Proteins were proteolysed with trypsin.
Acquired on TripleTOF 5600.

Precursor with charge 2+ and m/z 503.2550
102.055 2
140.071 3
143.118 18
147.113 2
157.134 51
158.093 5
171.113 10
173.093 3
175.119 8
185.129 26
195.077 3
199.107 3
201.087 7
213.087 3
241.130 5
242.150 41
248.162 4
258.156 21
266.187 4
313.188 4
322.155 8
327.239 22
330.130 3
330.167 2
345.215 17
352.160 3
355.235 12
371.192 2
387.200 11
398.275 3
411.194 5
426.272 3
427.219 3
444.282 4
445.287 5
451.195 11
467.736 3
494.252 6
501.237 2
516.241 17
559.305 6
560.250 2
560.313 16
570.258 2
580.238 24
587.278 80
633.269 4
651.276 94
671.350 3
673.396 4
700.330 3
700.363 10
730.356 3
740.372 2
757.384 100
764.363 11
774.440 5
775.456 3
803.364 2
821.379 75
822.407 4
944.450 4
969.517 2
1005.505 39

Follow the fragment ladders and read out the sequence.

Neutral precursor mass: 1004.495 Da, from m/z 503.2550 at charge 2+.

The y ions, taken from the C-terminus, build up from water plus a proton (19.018):
y1 175.119: +156.101 = R
y2 322.155: +147.036 = M(+15.99)
y3 451.195: +129.040 = E
y4 580.238: +129.043 = E
y5 651.276: +71.038 = A
y6 764.363: +113.087 = L/I
y7 821.379: +57.016 = G
Last y -> MH+ (whole peptide): 184.12 = a gap that could be A + L/I

Take a proton (1.007) as the start and read the b series from the N-terminus:
b2 185.129: +184.122 = a gap that could be A + L/I
b3 242.150: +57.021 = G
b4 355.235: +113.085 = L/I
b5 426.272: +71.037 = A

Result: {184.122}GLAEEM[Oxidation]R, incomplete where a mass is shown. L = Leu or Ile.

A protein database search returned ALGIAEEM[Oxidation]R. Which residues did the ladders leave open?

184.122: AL, 184.121 by calculation
Total: 1004.496 Da calculated, 1004.495 Da from the precursor.

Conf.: 99%
Fragment assignments: imm E 102.055, internal-LG-CO 143.118, a2 157.134, y1-NH3 158.093, internal-LG 171.113, internal-AE-CO 173.093, y1 175.119, b2 185.129, internal-AE 201.087, b3 242.150, y2-CH4SO 258.156, y2 322.155, a4 327.239, internal-AEE 330.130, b4 355.235, internal-GIAE 371.192, y3-CH4SO 387.200, a5 398.275, y7^2 411.194, b5 426.272, y3 451.195, y8^2 467.736, p-H2O^2 494.252, y4-CH4SO 516.241, y4 580.238, y5-CH4SO 587.278, y5-H2O 633.269, y5 651.276, y6-CH4SO 700.363, y7-CH4SO 757.384, y6 764.363, y7-H2O 803.364, y7 821.379, p 1005.505